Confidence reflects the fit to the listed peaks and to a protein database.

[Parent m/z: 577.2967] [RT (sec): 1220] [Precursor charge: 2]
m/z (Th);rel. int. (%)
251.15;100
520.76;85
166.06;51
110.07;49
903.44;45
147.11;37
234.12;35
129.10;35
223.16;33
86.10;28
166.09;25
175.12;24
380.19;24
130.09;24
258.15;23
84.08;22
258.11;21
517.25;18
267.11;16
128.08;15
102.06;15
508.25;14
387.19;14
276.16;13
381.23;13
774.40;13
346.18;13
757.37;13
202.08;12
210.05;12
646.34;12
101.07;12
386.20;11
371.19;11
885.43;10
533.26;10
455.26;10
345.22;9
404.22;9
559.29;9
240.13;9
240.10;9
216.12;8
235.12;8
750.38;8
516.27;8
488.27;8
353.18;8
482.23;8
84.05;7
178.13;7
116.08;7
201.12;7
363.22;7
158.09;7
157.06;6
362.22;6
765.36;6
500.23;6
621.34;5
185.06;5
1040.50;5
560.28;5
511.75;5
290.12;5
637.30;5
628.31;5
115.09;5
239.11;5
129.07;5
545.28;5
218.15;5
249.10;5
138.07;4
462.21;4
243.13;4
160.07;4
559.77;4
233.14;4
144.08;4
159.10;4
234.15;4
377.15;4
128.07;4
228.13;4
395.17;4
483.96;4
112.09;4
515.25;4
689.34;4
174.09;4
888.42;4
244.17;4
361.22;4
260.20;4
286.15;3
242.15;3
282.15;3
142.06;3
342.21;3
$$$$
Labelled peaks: 147.11 = y1; 276.16 = y2; 404.22 = y3; 533.26 = y4; 646.34 = y5; 774.40 = y6; 903.44 = y7; 1040.50 = y8; 520.76 = y8++; 251.15 = b2; 380.19 = b3; 508.25 = b4; 621.34 = b5; 750.38 = b6; 129.10 = y1-H2O; 130.09 = y1-NH3; 258.15 = y2-H2O; 386.20 = y3-H2O; 387.19 = y3-NH3; 515.25 = y4-H2O; 757.37 = y6-NH3; 885.43 = y7-H2O; 511.75 = y8-H2O++; 233.14 = b2-H2O; 223.16 = a2; 239.11 = HE-CO internal; 240.10 = EQ-H2O internal; 242.15 = QL internal; 243.13 = LE internal; 249.10 = HE-H2O internal; 258.11 = EQ internal; 267.11 = HE internal; 353.18 = EQL-H2O internal; 371.19 = EQL internal; 500.23 = EQLE internal; 84.05 = immonium E-H2O; 84.08 = immonium K-NH3; 86.10 = immonium L/I; 101.07 = immonium Q; 102.06 = immonium E; 110.07 = immonium H
Proposed sequence: LHEQLEQEK
Assignment confidence: near certain, 99%
Not ruled out: none close
Chemical formula: C49H80N14O18
Calculated monoisotopic mass: 1152.5775 Da
Error: +1.2 ppm
Bond coverage: 8 of 8
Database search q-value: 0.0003
Species: Caenorhabditis elegans

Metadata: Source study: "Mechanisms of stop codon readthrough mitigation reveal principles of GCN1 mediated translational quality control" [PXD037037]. Organisms in this study: Caenorhabditis elegans and Homo sapiens. Digested with trypsin. Spectra from Q Exactive HF, fragmentation method HCD.